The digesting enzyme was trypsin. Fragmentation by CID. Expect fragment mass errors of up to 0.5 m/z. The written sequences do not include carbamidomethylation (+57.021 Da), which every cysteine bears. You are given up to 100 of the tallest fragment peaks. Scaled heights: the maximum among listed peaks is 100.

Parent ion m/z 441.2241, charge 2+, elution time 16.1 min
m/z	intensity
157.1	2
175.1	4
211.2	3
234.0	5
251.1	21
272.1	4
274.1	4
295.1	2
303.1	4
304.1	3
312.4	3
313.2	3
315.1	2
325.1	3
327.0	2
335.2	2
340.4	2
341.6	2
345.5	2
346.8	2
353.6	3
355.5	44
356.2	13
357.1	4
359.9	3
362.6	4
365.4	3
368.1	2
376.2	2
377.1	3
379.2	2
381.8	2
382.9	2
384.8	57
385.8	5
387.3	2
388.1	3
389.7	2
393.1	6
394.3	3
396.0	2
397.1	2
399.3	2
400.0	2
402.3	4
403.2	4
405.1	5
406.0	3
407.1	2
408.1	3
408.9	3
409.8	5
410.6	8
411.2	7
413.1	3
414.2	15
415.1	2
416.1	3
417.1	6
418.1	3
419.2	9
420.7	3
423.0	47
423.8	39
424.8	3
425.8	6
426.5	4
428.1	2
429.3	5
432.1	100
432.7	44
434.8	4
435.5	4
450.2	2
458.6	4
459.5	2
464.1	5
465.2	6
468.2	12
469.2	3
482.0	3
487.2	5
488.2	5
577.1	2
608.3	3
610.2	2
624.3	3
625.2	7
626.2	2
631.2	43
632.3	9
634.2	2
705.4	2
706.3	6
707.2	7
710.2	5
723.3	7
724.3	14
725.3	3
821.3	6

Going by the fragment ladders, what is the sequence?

Neutral precursor mass: 880.434 Da, from m/z 441.2241 at charge 2+.

y series, C-terminal residue first, counted from water plus a proton (19.018):
y1 175.1: +156.1 = R
y2 274.1: +99.0 = V
y3 411.2: +137.1 = H
y4 468.2: +57.0 = G
y5 631.2: +163.0 = perhaps Y
Taking the last y ion from MH+ leaves 250.2 = a gap that could be H + L/I, or S + Y

We read the b series from the N-terminus, starting from a proton (1.007):
b2 251.1: +250.1 = a gap that could be H + L/I, or S + Y
b3 414.2: +163.1 = perhaps Y
b5 608.3: +194.1 = a gap that could be G + H, or P + P
b6 707.2: +98.9 = V
From the last b ion to the whole peptide (MH+, less water): 156.2 = R

From these steps alone: [250.1][163.1]GHVR.

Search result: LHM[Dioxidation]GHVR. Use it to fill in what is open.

250.1: LH, 250.143 by calculation
163.1: M[Dioxidation], 163.030 by calculation
Whole peptide: calculated 880.434 Da, measured 880.434.

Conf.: fairly confident
Peak annotations: 432.1: p-H2O++, 384.8: y6++, 631.2: y5, 251.1: b2, 414.2: b3, 468.2: y4, 632.3: y5 13C, 707.2: b6, 411.2: y3, 175.1: y1, 274.1: y2, 469.2: y4 13C, 608.3: b5, 157.1: y1-H2O, 415.1: b3 13C